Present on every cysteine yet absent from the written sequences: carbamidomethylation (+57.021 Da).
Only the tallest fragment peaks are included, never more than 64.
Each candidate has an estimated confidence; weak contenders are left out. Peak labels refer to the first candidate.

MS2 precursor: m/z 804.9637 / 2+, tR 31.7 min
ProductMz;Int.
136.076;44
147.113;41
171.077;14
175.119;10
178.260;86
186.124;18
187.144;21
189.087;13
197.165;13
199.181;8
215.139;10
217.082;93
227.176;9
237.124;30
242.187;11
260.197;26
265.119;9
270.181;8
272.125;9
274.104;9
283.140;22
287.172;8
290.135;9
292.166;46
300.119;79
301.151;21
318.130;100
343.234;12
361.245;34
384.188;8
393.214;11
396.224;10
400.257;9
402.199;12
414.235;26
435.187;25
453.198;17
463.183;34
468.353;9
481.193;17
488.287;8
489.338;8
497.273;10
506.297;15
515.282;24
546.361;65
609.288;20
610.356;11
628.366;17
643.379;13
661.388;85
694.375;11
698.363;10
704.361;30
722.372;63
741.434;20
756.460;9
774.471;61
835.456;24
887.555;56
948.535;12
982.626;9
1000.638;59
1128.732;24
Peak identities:
147.11: y1 +K
260.20: y2 +L
361.25: y3 +T
489.34: y4 +K
546.36: y5 +G
661.39: y6 +N[Deamidated]
774.47: y7 +L
887.56: y8 +I
1000.64: y9 +L
1128.73: y10 +K
217.08: b2 +TD
318.13: b3 +T
481.19: b4 +Y
609.29: b5 +K
722.37: b6 +L
835.46: b7 +I
948.54: b8 +L
242.19: y2-H2O
343.23: y3-H2O
643.38: y6-H2O
756.46: y7-H2O
982.63: y9-H2O
300.12: b3-H2O
463.18: b4-H2O
704.36: b6-H2O
189.09: a2
290.14: a3
453.20: a4
694.38: a6
186.12: GK internal
187.14: TL-CO internal
199.18: LI-CO internal
215.14: TL internal
227.18: LI internal
237.12: TY-CO internal
265.12: TY internal
287.17: GKT internal
292.17: YK internal
301.15: N[Deamidated]GK internal
393.21: TYK internal
400.26: GKTL internal
402.20: N[Deamidated]GKT internal
414.24: LN[Deamidated]GK internal
468.35: KLIL internal
506.30: TYKL internal
136.08: imm. Y
Rank 1: TDTYKLILN[Deamidated]GKTLK
Match confidence: almost certain, 99%
Calculated mass: 1607.9134 Da; Precursor mass error: -0.4 ppm; Matched intensity: 81%; Bonds covered: 12 of 13; Source protein: Immunoglobulin G-binding protein G (spg, P06654); Residues: 226-239; Organism: Streptococcus sp.

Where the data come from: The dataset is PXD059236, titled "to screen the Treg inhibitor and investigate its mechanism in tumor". Sample species: Homo sapiens. Sample conditions: strain: HEK293T expressing RUNX1-Clu-Myc; genotype: overexpression of RUNX1-Clu-Myc; treatment: MG132 then Lanatoside C; dose: MG132 5 µM; time: MG132 1 h, then Lanatoside C 6 h. Digestion protease: trypsin. Mass spectrometer Orbitrap Fusion Lumos, fragmentation HCD.